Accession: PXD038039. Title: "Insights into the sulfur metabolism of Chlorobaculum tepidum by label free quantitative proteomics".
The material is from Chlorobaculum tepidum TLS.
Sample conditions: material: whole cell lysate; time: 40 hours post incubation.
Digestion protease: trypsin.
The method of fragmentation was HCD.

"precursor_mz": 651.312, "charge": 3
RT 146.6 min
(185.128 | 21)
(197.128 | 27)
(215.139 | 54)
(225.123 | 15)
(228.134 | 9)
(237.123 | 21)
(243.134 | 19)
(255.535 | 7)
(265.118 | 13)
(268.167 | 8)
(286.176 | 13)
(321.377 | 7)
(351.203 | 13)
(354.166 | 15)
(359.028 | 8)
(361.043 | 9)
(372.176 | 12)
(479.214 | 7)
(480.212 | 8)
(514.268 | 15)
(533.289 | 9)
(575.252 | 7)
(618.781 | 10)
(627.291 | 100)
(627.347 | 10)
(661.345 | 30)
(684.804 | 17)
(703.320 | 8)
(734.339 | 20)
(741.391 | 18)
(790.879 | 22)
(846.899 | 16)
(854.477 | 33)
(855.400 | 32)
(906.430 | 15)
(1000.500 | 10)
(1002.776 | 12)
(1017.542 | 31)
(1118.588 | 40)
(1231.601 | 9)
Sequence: EIELVDPVENMGAQMVR plus a sodium ion in place of a proton (+21.982 Da), site not determined
Assignment confidence: high
Interpreted peaks:
ion	m/z
internal PV	197.128
a2	215.139
b2-H2O	225.123
b2	243.134
b3-H2O	354.166
b3	372.176
y4	533.289
y11-NH3^2	618.781
y11^2	627.291
y6	661.345
y12^2	684.804
y13^2	734.339
y14^2	790.879
y15^2	855.400
y8	906.430